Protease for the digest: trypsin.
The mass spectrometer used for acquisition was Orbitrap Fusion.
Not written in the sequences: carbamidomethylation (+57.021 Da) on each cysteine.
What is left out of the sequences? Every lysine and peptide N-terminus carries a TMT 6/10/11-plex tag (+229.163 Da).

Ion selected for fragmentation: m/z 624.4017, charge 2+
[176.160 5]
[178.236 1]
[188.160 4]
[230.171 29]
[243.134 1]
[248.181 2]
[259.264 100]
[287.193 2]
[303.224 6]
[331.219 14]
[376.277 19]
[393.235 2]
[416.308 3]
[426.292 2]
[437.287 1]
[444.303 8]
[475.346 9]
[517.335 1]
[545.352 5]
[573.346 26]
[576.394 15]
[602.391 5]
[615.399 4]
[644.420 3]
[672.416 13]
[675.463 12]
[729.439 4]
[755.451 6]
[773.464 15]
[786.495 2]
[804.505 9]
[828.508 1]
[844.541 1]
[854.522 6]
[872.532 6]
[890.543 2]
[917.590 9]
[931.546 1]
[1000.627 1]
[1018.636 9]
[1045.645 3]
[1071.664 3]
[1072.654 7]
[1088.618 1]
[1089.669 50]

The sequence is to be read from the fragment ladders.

In neutral form, the 2+ precursor at m/z 624.4017 has a mass of 1246.789 Da.

y ions read from the C-terminal end; the starting point is water plus a proton (19.018):
y1 376.277: +357.259 = K(+229.16)
y2 475.346: +99.069 = V
y3 576.394: +101.048 = T
y4 675.463: +99.069 = V
y5 804.505: +129.042 = E
y6 917.590: +113.085 = L/I
What remains between the final y ion and the whole peptide (MH+)? 330.21 = T with the terminal +229.16

b ions read from the N-terminal end; the starting point is a proton (1.007):
b1 331.219: +330.212 = T with the terminal +229.16
b2 444.303: +113.084 = L/I
b3 573.346: +129.043 = E
b4 672.416: +99.070 = V
b5 773.464: +101.048 = T
b6 872.532: +99.068 = V
The whole peptide (MH+ - H2O) lies 357.25 above the last b ion, matching K(+229.16)

The assignment is TLEVTVK, and calculation gives its mass as 1246.790 Da. These steps cannot tell L from I.

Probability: 0.95
Annotation: y1 at 376.277; y2 at 475.346; y3 at 576.394; y4 at 675.463; y5 at 804.505; y6 at 917.590; b1 at 331.219; b2 at 444.303; b3 at 573.346; b4 at 672.416; b5 at 773.464; b6 at 872.532; y5-H2O at 786.495; b2-H2O at 426.292; b5-H2O at 755.451; b6-H2O at 854.522; a1 at 303.224; a2 at 416.308; a3 at 545.352; a4 at 644.420; a6 at 844.541; precursor-H2O 2+ at 615.399; int(LE) at 243.134; cleaved tag at 230.171